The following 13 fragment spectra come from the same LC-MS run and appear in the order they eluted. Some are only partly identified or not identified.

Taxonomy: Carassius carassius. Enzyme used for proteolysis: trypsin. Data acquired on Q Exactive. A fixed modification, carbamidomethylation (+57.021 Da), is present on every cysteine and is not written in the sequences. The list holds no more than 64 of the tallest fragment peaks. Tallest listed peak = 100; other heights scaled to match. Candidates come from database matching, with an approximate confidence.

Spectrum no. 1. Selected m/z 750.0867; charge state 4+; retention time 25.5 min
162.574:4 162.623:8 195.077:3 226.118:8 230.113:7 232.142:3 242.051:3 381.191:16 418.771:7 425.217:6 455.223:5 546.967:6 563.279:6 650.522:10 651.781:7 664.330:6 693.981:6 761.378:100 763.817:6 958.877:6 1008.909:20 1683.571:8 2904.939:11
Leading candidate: KQS[Phospho]EPNSMDKN[Deamidated]GQTVSPQAQPTTTEGR
ID confidence: toss-up
Could also be: KQS[Phospho]EPN[Deamidated]SMDKNGQTVSPQAQPTTTEGR - long shot
Peak annotations (top candidate): y2 232.142, y5 563.279, y6 664.330, y7 761.378, y7++ 381.191, b4-H3PO4 455.223, int. PQ 226.118, int. QT 230.113, int. PQAQ 425.217

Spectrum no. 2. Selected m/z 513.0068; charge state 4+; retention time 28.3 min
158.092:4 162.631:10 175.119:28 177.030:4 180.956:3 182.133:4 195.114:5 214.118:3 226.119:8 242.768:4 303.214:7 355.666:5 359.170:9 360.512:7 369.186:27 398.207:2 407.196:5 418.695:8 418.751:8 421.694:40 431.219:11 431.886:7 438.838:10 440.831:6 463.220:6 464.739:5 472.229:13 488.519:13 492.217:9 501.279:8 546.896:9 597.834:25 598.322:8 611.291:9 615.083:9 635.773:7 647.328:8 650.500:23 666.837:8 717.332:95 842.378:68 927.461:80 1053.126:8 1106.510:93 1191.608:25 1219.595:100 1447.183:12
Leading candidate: RPDHKN[Deamidated]GHYIIPQMADR
ID confidence: very likely
Peak annotations: y1 175.119, y4 492.217, y6 717.332, y6++ 359.170, b3 369.186, b8++ 472.229, b9 1106.510, b10 1219.595, b10+++ 407.196, b11++ 666.837, y1-NH3 158.092, b8-H2O++ 463.220, int. PQ 226.119

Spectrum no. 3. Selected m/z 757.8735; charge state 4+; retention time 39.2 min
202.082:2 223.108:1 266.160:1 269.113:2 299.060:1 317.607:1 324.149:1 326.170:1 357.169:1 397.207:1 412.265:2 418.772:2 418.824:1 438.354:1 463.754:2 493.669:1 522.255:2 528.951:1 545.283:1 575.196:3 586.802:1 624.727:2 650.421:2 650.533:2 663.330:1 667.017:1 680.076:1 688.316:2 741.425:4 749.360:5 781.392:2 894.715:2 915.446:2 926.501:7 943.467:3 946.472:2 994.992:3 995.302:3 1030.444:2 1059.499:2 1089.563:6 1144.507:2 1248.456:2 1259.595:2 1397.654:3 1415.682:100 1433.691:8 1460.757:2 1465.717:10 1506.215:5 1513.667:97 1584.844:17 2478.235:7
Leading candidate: NSSYVHGGLDNN[Deamidated]GKPVEAVYGQSEIHKK
ID confidence: very likely
Peak annotations: y3 412.265, y6 741.425, y8 926.501, y8++ 463.754, y9 1089.563, y9++ 545.283, y14 1584.844, y14+++ 528.951, y18+++ 667.017, y23 2478.235, b2 202.082, b6 688.316, b9 915.446, b10 1030.444, b11 1144.507

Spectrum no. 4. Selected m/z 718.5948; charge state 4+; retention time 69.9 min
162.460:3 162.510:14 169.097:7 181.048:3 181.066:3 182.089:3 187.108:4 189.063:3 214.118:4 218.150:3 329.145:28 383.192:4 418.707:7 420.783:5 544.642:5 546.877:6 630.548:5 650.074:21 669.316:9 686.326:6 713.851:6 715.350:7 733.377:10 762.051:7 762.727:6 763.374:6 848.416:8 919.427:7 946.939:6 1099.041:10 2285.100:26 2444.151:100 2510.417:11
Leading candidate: VNDVCSN[Deamidated]GDELIKKENHNVENIMAK
ID confidence: likely
Peak annotations: y2 218.150, y12++ 713.851, y19++ 1099.041, y20+++ 762.051, y21 2444.151, y22+++ 848.416, b2 214.118, b3 329.145

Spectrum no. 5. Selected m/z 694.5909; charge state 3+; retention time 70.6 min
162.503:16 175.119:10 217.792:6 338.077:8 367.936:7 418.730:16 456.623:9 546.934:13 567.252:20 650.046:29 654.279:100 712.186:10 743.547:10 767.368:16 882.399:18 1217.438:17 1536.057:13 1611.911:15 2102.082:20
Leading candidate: KDWEDDS[Phospho]DEDLSNYDR
ID confidence: very likely
Peak annotations: y1 175.119, y4 567.252, y5 654.279, y6 767.368, y7 882.399

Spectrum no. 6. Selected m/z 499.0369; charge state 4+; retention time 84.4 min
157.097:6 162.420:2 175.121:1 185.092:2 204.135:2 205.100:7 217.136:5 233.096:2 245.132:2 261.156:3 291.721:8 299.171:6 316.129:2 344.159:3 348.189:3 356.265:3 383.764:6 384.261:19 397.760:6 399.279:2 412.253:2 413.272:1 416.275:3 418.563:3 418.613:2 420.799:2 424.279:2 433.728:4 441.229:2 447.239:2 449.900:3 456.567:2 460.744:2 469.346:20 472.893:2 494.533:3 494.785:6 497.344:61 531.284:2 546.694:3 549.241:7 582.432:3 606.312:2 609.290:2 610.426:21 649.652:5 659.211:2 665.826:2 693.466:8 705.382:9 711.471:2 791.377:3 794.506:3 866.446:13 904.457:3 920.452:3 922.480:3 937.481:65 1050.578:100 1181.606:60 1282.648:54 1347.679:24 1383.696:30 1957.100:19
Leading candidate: LK[Methyl]GAILTTMLATRNFSGGK
ID confidence: very likely
Peak annotations: y2 204.135, y3 261.156, y4 348.189, y6 609.290, y8 866.446, y8++ 433.728, y9 937.481, y10 1050.578, y11 1181.606, y12 1282.648, y13 1383.696, b4 384.261, b5 497.344, b6 610.426, b7 711.471, y9-NH3 920.452, b7-H2O 693.466, b8-H2O 794.506, b8-H2O++ 397.760, a4 356.265, a5 469.346, a6 582.432, precursor-H2O++++ 494.533, precursor-NH3++++ 494.785, int. TM-CO 205.100, int. ML-CO 217.136, int. TM 233.096, int. ML 245.132

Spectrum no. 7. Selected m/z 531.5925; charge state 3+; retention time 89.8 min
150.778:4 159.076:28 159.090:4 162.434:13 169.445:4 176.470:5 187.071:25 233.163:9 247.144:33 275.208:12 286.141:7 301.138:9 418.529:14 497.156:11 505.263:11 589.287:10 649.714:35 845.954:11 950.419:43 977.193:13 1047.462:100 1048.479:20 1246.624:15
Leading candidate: DAVFIPSGWDN[Deamidated]DKK
ID confidence: very likely
Peak annotations: y2 275.208, y4 505.263, y8 950.419, y9 1047.462, b2 187.071, b3 286.141, a2 159.076, int. VF 247.144, imm. W 159.090

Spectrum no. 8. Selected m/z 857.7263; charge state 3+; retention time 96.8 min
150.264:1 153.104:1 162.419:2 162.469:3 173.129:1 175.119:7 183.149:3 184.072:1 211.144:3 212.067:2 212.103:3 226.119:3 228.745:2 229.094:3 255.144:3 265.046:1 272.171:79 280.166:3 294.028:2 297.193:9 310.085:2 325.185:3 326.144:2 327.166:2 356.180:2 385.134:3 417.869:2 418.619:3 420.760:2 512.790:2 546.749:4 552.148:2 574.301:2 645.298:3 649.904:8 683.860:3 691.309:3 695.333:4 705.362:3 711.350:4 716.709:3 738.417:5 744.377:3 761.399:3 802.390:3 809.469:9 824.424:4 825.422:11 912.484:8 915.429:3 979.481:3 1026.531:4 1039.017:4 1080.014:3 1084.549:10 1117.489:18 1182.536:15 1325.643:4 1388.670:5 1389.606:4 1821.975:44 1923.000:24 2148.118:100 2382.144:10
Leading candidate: NNPIHDKS[Phospho]PVPGDDFIM[Oxidation]LPDPR selected as M+1
ID confidence: likely
Peak annotations: y1 175.119, y2 272.171, y6 744.377, y12 1388.670, b2 229.094, b3 326.144, b6 691.309, b10 1182.536, y2-NH3 255.144, b2-NH3 212.067, b7-NH3 802.390, b10-H3PO4 1084.549, int. NPI 325.185, int. PGDD 385.134

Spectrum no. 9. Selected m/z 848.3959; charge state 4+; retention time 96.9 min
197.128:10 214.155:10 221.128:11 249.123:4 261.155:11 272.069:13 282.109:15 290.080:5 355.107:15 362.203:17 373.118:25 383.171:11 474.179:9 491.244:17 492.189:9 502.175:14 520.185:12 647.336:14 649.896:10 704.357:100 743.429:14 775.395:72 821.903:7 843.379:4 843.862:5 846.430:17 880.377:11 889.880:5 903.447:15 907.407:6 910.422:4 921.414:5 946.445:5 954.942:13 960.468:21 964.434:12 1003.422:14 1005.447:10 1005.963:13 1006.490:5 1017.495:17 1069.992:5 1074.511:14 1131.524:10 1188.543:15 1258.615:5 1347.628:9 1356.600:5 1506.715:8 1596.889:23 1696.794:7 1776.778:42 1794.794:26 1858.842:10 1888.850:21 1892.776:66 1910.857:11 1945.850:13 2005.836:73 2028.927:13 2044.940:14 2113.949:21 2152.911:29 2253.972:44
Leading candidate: QLPDKWQHDLFDN[Deamidated]GYSVSAGGGGGGAAGGVETGGK
ID confidence: very likely
Peak annotations: y3 261.155, y4 362.203, y5 491.244, y7 647.336, y8 704.357, y9 775.395, y10 846.430, y11 903.447, y12 960.468, y13 1017.495, y14 1074.511, y15 1131.524, y16 1188.543, b15 1858.842, b16 1945.850, b17 2044.940, b12-NH3 1506.715, b15-NH3++ 921.414, b16-H2O++ 964.434, b18-H2O 2113.949, a2 214.155

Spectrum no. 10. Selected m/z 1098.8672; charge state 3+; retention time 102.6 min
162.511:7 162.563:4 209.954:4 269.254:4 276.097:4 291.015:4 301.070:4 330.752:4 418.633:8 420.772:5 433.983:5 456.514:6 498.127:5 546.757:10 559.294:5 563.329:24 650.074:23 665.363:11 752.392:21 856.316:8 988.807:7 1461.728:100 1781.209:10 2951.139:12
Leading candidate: PGPTQALSPN[Deamidated]GENNNDIIPDSDGSNIIPYRK
ID confidence: long shot
Could also be: PGPTQALSPNGENNN[Deamidated]DIIPDSDGSNIIPYRK - long shot; PGPTQALSPNGENN[Deamidated]NDIIPDSDGSNIIPYRK - long shot; PGPTQALSPNGEN[Deamidated]NNDIIPDSDGSNIIPYRK - long shot
Peak annotations (top candidate): y4 563.329, y13 1461.728, b7 665.363, b8 752.392

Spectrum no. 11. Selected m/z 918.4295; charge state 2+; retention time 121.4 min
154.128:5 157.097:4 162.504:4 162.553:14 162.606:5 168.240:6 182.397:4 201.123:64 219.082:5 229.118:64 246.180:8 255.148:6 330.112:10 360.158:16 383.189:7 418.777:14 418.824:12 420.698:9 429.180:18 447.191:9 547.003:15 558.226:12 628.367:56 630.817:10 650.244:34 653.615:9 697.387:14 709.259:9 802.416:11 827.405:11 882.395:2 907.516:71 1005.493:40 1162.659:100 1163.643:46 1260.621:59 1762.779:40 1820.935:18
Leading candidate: DIMSEPSAPIS[Phospho]PGLDVK
ID confidence: near certain
Peak annotations: y2 246.180, y6 628.367, y9 1005.493, y12 1260.621, y12++ 630.817, b2 229.118, b3 360.158, b4 447.191, y7-H3PO4 697.387, y9-H3PO4 907.516, b4-H2O 429.180, b5-H2O 558.226, a2 201.123, int. MS 219.082, int. PGLD 383.189

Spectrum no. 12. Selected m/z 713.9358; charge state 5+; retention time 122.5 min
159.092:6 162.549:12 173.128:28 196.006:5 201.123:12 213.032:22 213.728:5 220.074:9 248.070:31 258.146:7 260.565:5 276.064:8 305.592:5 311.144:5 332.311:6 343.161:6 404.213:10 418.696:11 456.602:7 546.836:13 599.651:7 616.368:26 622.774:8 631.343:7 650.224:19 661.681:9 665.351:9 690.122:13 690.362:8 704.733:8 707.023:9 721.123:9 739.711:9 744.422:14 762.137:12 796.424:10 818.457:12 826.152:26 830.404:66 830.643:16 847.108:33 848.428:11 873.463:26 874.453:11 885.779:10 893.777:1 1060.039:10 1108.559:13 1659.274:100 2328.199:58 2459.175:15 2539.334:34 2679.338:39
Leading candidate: SCCDYSLHVDIPHWHEGVKEELEQLVQEK selected as M+1
ID confidence: very likely
Peak annotations: y3 404.213, y5 616.368, y6 744.422, y7 873.463, y19 2328.199, y22 2679.338, y22+++ 893.777, y27++ 1659.274, b2 248.070, y2-H2O 258.146, a2 220.074, imm. W 159.092

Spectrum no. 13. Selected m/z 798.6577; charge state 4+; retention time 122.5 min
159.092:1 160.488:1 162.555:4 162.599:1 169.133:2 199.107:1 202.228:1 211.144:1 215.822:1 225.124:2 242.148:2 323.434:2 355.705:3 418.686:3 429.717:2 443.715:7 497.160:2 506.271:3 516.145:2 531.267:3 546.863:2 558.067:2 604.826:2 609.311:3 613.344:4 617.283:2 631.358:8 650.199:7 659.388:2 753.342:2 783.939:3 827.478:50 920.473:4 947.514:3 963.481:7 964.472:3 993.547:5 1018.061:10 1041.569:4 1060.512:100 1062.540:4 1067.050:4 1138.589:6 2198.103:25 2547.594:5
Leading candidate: RYPLTPVPS[Phospho]PPSTPHPTLIPPLSCPPHVG
ID confidence: likely
Could also be: RYPLTPVPSPPST[Phospho]PHPTLIPPLSCPPHVG - long shot; RYPLTPVPSPPS[Phospho]TPHPTLIPPLSCPPHVG - long shot
These differ only in where the modification sits.
Peak annotations (top candidate): y5 506.271, y7 753.342, y9 963.481, y10 1060.512, b5 631.358, b7 827.478, b5-H2O 613.344, b6-H2O++ 355.705, b9-H3PO4 993.547, int. TP 199.107, int. PL 211.144, int. PHPTLI 659.388